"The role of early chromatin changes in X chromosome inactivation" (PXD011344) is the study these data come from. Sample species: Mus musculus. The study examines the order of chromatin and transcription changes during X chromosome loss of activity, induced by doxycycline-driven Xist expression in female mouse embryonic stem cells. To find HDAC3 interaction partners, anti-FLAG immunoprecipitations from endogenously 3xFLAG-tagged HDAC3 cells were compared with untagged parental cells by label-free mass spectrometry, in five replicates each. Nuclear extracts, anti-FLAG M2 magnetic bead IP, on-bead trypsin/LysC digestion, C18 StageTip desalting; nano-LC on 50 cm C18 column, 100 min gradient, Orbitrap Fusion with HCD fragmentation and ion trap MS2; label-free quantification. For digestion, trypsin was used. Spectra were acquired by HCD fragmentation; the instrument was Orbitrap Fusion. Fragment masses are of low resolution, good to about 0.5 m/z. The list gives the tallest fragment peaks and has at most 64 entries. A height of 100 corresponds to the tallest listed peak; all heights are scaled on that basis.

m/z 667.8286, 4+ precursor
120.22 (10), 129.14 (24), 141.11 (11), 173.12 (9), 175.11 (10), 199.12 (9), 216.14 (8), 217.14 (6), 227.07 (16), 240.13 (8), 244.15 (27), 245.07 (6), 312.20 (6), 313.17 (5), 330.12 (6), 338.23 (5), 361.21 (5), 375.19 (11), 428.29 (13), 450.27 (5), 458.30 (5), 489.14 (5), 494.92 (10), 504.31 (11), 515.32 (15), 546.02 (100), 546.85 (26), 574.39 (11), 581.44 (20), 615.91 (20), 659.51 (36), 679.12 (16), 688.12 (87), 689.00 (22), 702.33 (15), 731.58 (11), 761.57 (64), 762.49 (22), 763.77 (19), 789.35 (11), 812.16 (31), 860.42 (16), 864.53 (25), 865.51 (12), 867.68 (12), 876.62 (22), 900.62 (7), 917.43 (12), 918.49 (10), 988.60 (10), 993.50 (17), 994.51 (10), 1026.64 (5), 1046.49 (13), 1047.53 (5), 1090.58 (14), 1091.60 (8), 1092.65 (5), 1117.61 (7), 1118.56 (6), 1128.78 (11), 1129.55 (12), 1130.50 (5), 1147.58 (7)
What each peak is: {"175.11": "y1", "375.19": "y3", "504.31": "y4", "731.58": "y6", "860.42": "y7", "988.60": "y8", "494.92": "y8^2+", "1117.61": "y9", "615.91": "y10^2+", "659.51": "y11^2+", "688.12": "y12^2+", "761.57": "y13^2+", "812.16": "y14^2+", "876.62": "y15^2+", "216.14": "b2", "458.30": "b4", "702.33": "b6", "789.35": "b7", "917.43": "b8", "1046.49": "b9", "574.39": "b10^2+", "1026.64": "b18^2+", "867.68": "y15-H2O^2+", "199.12": "b2-NH3", "312.20": "b3-NH3", "1129.55": "b10-H2O", "120.22": "F immonium", "1047.53": "b9 M+1", "1118.56": "y9 M+1"}
Putative peptide: KSLEDESQETFGSLEKENLESLR
Probability correct: 0.99
Monoisotopic mass: 2667.2875 Da | Precursor mass error: -0.8 ppm | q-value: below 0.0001 | Protein's organism: Mus musculus | Observed mass: 2667.285 Da | Residues whose order the peaks leave open: K1-S2, L3-E4, D5-E6, S21-L22